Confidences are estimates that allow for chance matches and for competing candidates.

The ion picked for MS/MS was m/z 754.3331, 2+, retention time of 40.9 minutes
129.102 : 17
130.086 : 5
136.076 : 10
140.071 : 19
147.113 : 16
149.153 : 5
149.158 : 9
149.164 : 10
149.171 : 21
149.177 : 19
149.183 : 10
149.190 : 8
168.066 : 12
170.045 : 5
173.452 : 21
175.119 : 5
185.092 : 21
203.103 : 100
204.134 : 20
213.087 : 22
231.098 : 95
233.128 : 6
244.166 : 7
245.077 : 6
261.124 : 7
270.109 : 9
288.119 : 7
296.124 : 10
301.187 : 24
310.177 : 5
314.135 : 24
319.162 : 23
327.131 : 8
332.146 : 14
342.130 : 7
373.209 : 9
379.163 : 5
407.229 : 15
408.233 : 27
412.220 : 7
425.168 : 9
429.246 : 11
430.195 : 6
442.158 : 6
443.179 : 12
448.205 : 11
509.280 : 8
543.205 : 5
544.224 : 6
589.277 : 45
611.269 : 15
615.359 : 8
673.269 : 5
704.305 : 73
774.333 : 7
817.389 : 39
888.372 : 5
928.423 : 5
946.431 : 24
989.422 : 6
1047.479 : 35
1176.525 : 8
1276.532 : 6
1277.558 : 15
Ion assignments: 147.113 y1, 244.166 y2, 301.187 y3, 429.246 y4, 589.277 y5, 704.305 y6, 817.389 y7, 946.431 y8, 1047.479 y9, 1176.525 y10, 1277.558 y11, 231.098 b2, 332.146 b3, 129.102 y1-H2O, 130.086 y1-NH3, 412.220 y4-NH3, 928.423 y8-H2O, 213.087 b2-H2O, 314.135 b3-H2O, 443.179 b4-H2O, 544.224 b5-H2O, 673.269 b6-H2O, 203.103 a2
What it could be:
- TETETEIN(deam)C(cam)QGPK, probability 99%
Molecular formula: C60H98N16O27S | Error: +0.6 ppm | Share of listed intensity explained: 58% | Bond coverage: 11 of 12 | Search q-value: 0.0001 | Protein's organism: Fusobacterium nucleatum | Precursor neutral mass: 1506.652 Da | Order not shown by the fragments: T1-E2

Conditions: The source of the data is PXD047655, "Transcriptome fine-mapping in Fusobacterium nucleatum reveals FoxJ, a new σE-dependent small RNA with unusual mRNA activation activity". The analysed material came from Fusobacterium nucleatum subsp. nucleatum ATCC 23726. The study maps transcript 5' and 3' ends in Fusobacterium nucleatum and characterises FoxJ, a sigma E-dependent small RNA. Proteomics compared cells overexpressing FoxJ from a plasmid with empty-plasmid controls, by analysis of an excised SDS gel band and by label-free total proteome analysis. Sample conditions: strain: ATCC 23726; material: cells; genome: NZ_CP028109.1. Enzyme: trypsin. MS2 spectra: HCD, acquired on Orbitrap Fusion.